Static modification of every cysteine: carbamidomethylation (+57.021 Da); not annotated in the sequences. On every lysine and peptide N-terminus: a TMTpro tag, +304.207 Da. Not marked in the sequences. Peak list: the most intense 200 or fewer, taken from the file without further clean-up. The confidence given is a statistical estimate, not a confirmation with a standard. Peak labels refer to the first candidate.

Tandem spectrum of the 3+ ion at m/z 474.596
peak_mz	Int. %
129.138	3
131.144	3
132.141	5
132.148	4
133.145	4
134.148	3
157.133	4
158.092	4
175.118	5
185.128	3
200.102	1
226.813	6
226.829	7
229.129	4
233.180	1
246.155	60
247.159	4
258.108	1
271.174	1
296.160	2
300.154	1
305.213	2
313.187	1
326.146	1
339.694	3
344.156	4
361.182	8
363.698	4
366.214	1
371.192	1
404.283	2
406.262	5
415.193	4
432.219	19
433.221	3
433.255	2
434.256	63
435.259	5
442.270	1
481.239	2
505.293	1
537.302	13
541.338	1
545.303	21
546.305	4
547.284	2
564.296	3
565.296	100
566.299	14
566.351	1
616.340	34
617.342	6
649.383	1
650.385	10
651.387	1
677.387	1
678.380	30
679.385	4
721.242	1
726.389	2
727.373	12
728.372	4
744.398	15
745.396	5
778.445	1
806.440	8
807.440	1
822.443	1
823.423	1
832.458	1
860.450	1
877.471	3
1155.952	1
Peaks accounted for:
565.296: b2
434.256: b1
246.155: y2
616.340: y6
678.380: b3
545.303: y5
432.219: y4
744.398: y7
566.299: b2 isotope
537.302: a2
727.373: y7-NH3
650.385: a3
361.182: y3
806.440: b4
617.342: y6 isotope
175.118: y1
745.396: y7 isotope
406.262: a1
435.259: b1 isotope
132.141: reporter
133.145: reporter
363.698: y7-H2O++
158.092: y1-NH3
728.372: y7-NH3 isotope
157.133: internal AL-CO
679.385: b3 isotope
247.159: y2 isotope
132.148: reporter
229.129: y2-NH3
546.305: y5 isotope
344.156: y3-NH3
415.193: y4-NH3
877.471: b5
131.144: reporter
433.221: y4 isotope
129.138: reporter
185.128: internal AL
134.148: reporter
305.213: tag ion
726.389: y7-H2O
547.284: b2-H2O
778.445: a4
313.187: internal IQA
300.154: internal LAD
200.102: internal QA
258.108: internal ADA
807.440: b4 isotope
371.192: internal ALAD
651.387: a3 isotope
860.450: b5-NH3
Candidate peptides:
  EMIQALADAR (very high)
PTMs: only the fixed ones | Formula: C54[13C]7H105N15[15N]2O19S | Calculated mass: 1420.7669 Da | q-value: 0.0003 | Residues whose order the peaks leave open: none

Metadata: The digest was prepared with trypsin. The spectra were recorded on Orbitrap Fusion Lumos.